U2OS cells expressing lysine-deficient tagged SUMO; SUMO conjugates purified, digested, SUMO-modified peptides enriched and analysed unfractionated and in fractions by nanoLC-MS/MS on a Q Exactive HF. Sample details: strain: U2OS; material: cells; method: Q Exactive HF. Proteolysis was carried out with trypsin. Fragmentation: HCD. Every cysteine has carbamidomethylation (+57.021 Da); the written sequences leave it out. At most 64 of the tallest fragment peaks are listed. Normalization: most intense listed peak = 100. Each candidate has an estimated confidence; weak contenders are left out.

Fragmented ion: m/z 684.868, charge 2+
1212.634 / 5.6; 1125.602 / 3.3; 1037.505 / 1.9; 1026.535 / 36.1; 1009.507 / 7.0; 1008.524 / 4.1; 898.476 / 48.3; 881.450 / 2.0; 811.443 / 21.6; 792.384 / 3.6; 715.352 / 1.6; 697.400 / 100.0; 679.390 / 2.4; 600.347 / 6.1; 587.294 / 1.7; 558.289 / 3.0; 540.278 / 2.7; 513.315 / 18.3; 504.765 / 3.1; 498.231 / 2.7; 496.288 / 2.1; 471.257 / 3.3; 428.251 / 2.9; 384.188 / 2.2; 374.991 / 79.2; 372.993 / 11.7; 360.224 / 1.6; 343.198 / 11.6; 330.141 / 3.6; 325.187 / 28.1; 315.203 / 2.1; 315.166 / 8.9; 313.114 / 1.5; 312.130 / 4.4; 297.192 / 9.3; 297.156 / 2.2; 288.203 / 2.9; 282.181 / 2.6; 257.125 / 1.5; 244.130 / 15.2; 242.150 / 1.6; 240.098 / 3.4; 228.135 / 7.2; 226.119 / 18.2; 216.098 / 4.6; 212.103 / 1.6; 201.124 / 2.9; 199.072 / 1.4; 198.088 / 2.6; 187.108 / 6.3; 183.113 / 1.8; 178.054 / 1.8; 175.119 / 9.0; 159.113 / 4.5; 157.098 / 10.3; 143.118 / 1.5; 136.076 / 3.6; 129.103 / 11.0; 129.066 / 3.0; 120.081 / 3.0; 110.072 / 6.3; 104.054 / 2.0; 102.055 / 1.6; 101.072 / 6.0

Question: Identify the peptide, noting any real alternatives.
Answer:
1. (carb)-LSVQSNPSPQLR (high)

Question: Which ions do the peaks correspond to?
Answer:
101.072,imm. Q
129.103,a_1
157.098,b_1
159.113,internal SV-CO
175.119,y_1
187.108,internal SV
198.088,internal QS-H2O
212.103,internal NP
216.098,internal QS
226.119,b_2-H2O
228.135,internal VQ
242.150,internal QL
244.130,b_2
288.203,y_2
297.156,internal SVQ-H2O
312.130,internal QSN-H2O
315.166,internal SVQ
315.203,a_3
325.187,b_3-H2O
330.141,internal QSN
343.198,b_3
471.257,b_4
496.288,y_4-NH3
504.765,y_9-H2O^2+
513.315,y_4
540.278,b_5-H2O
558.289,b_5
600.347,y_5
679.390,y_6-H2O
697.400,y_6
811.443,y_7
881.450,y_8-NH3
898.476,y_8
1008.524,y_9-H2O
1009.507,y_9-NH3
1026.535,y_9
1125.602,y_10
1212.634,y_11

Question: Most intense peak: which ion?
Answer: The peak at m/z 697.400 is assigned to y_6, which represents the last 6 residues (PSPQLR), charge 1+.